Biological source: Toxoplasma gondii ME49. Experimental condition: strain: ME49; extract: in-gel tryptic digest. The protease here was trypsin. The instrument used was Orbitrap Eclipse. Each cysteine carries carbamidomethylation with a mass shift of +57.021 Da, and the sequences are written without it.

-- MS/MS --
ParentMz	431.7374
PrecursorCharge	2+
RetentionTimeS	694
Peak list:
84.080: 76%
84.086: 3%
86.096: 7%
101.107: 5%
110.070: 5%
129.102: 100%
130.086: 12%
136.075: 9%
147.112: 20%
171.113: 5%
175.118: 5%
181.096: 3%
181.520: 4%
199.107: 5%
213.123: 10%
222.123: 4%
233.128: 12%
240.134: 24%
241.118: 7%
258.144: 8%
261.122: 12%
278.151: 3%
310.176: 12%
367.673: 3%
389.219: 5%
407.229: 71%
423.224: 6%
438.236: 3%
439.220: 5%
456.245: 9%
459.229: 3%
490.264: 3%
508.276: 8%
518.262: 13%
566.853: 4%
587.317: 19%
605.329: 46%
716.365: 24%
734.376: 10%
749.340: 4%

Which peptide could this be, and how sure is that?
KEPTPYK - confident

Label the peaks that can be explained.
- Imm-K-NH3, 84.080
- a(1), 101.107
- y(1)-H2O, 129.102
- y(1)-NH3, 130.086
- Imm-Y, 136.075
- y(1), 147.112
- internal-PT-CO, 171.113
- internal-PT-H2O, 181.096
- internal-PT, 199.107
- internal-PY-CO, 233.128
- b(2)-H2O, 240.134
- b(2)-NH3, 241.118
- b(2), 258.144
- internal-PY, 261.122
- y(2), 310.176
- y(3)-H2O, 389.219
- y(3), 407.229
- precursor-NH3++, 423.224
- b(4)-H2O, 438.236
- b(4)-NH3, 439.220
- b(4), 456.245
- y(4)-H2O, 490.264
- y(4), 508.276
- y(5)-H2O, 587.317
- y(5), 605.329
- b(6), 716.365
- y(6), 734.376

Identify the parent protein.
Inner membrane complex protein IMC2A (IMC2A, S8G6H2), residues 1358 to 1364.